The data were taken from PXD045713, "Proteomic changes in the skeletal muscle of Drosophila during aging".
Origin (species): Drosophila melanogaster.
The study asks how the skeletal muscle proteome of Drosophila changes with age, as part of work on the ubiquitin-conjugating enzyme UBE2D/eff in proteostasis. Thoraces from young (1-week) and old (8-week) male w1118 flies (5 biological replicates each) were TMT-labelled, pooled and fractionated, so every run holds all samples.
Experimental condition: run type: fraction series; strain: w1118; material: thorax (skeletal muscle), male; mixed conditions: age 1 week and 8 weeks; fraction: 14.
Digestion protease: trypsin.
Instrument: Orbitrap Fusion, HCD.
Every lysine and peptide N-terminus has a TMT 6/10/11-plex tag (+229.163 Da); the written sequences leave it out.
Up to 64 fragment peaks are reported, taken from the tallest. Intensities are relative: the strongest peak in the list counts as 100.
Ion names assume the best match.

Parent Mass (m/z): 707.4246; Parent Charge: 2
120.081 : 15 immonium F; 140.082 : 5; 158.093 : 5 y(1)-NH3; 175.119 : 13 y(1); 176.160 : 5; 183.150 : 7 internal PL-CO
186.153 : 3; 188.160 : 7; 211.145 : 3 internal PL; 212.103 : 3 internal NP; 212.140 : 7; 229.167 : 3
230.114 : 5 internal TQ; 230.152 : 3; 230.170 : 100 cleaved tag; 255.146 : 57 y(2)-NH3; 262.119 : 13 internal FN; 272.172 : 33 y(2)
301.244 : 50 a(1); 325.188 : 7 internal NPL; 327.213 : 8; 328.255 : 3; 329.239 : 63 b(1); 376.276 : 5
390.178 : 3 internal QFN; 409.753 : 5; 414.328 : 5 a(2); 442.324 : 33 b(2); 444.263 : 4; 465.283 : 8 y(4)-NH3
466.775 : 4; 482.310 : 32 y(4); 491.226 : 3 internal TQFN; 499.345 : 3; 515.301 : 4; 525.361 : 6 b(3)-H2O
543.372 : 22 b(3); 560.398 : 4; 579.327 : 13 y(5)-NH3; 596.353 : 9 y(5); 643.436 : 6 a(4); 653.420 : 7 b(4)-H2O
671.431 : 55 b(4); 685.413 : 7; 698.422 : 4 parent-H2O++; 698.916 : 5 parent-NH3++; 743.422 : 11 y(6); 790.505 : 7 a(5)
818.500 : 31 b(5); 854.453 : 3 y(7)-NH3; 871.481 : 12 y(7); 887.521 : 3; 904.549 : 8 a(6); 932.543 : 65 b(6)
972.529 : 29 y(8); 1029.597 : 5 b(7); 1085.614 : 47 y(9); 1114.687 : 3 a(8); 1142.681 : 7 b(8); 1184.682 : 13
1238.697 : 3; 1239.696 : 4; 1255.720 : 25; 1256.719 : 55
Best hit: VLTQFNPLPR
Reliability: 99%
Modifications: only the fixed ones; Elemental formula: C63[13C]4H109N16[15N]O16; Theoretical neutral mass: 1412.8343 Da; Explained intensity: 82%; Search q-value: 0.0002; Species: Drosophila melanogaster; Precursor neutral mass: 1412.835 Da